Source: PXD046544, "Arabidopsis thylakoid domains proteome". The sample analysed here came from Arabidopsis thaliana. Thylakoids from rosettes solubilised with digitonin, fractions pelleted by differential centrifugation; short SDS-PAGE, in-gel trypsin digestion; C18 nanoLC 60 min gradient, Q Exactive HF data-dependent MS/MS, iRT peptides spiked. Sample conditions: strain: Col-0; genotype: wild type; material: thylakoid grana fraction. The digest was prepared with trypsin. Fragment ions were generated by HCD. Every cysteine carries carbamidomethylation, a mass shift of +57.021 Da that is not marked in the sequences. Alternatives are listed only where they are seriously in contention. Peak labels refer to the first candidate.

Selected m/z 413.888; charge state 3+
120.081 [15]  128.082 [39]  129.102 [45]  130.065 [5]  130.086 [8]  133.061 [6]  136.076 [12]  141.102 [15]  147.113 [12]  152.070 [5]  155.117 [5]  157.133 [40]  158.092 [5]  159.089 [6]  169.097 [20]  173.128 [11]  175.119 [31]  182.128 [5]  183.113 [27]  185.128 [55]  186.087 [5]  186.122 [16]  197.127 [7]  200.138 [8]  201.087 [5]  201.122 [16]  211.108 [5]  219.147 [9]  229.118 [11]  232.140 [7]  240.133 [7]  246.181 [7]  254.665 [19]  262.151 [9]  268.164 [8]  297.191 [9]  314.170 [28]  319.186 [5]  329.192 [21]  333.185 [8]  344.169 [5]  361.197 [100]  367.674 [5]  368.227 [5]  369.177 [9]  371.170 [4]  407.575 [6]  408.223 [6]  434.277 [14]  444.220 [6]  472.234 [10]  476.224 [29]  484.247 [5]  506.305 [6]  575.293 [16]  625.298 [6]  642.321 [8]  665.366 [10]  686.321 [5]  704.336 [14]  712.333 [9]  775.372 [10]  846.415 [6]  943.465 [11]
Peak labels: a2 141.102 | y1-NH3 158.092 | imm W 159.089 | b2 169.097 | y1 175.119 | int. PAA 240.133 | b3 297.191 | b7^2 333.185 | y2-NH3 344.169 | y2 361.197 | int. AKPA 368.227 | int. PAAE 369.177 | y8^2 472.234 | y3 476.224 | y4 575.293 | b7 665.366 | y5-H2O 686.321 | y5 704.336 | y6 775.372 | y7 846.415 | y8 943.465
Match: PAKPAAEVDWR, very strong
PTMs: none
Formula: C56H86N16O16
Calculated monoisotopic mass: 1238.6408 Da
Cleavages seen: 9 of 10
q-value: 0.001
Source protein: Rhodanese-like domain-containing protein 14, chloroplastic (At4g27700, Q94A65)
Position in protein: 53-63
Organism: Arabidopsis thaliana